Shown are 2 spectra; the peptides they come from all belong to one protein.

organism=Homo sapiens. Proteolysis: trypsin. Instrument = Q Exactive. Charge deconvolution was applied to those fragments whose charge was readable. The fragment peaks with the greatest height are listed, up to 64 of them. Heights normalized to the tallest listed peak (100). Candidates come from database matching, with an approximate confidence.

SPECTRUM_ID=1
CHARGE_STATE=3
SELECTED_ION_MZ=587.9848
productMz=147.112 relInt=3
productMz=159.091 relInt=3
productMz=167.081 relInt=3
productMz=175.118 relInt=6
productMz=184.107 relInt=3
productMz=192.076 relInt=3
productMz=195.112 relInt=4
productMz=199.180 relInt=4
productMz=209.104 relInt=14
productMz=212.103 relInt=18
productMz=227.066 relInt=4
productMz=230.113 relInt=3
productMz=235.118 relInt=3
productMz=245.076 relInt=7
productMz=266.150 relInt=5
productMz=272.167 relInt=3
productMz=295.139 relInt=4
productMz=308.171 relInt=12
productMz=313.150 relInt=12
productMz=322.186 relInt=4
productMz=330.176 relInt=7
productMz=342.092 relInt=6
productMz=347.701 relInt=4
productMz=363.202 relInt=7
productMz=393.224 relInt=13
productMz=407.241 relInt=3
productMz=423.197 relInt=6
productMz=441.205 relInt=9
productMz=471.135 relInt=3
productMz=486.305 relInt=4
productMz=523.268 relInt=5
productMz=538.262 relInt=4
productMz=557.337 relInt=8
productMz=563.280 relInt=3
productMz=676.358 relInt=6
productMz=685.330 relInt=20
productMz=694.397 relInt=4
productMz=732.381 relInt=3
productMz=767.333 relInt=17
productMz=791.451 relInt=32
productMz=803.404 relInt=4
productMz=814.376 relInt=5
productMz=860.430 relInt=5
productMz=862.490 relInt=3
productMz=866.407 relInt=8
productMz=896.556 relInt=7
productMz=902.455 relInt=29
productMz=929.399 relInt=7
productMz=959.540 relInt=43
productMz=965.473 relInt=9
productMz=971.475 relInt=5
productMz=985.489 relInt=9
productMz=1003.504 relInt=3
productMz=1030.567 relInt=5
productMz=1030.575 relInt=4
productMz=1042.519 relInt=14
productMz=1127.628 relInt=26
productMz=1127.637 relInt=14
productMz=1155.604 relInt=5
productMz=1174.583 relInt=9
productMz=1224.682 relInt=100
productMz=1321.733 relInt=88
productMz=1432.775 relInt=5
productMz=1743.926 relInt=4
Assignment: PNTQPPPAPAPHATLPR (99%)
Annotated peaks: 175.118 is y1; 184.107 is a2; 195.112 is int. PP; 209.104 is int. HA; 212.103 is b2; 230.113 is int. TQ; 235.118 is int. PH; 266.150 is int. PPA; 272.167 is y2; 295.139 is b3-H2O; 313.150 is b3; 347.701 is y6(2+); 363.202 is int. PPPA; 423.197 is b4-H2O; 441.205 is b4; 486.305 is y4; 538.262 is b5; 557.337 is y5; 694.397 is y6; 791.451 is y7; 803.404 is b8; 862.490 is y8; 959.540 is y9; 1030.575 is y10; 1127.628 is y11; 1224.682 is y12; 1321.733 is y13; 1432.775 is y14-NH3

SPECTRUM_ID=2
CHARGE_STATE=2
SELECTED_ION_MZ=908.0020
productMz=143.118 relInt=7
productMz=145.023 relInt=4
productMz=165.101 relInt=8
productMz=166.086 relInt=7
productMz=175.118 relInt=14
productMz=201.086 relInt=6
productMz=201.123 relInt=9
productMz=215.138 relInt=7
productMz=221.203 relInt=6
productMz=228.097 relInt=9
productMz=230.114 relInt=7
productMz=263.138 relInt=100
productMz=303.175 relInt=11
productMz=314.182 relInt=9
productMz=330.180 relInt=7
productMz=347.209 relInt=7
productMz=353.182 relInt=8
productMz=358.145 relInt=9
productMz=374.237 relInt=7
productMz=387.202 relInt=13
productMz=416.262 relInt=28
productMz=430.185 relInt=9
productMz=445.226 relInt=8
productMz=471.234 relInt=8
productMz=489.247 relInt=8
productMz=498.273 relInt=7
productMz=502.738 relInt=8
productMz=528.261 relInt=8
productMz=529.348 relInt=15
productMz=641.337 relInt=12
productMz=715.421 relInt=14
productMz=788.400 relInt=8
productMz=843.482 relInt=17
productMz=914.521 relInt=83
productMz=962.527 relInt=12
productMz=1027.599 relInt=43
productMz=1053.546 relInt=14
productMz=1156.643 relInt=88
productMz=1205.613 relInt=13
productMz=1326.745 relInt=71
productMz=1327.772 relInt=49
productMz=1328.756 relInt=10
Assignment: GGLGGFGLELAQWLIQR (99%)
Annotated peaks: 175.118 is y1; 303.175 is y2; 416.262 is y3; 471.234 is b6-H2O; 489.247 is b6; 528.261 is b7-H2O; 529.348 is y4; 641.337 is b8-H2O; 715.421 is y5; 788.400 is b9; 843.482 is y6; 914.521 is y7; 1027.599 is y8; 1156.643 is y9; 1326.745 is y11

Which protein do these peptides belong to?
Fatty acid synthase (FASN, P49327).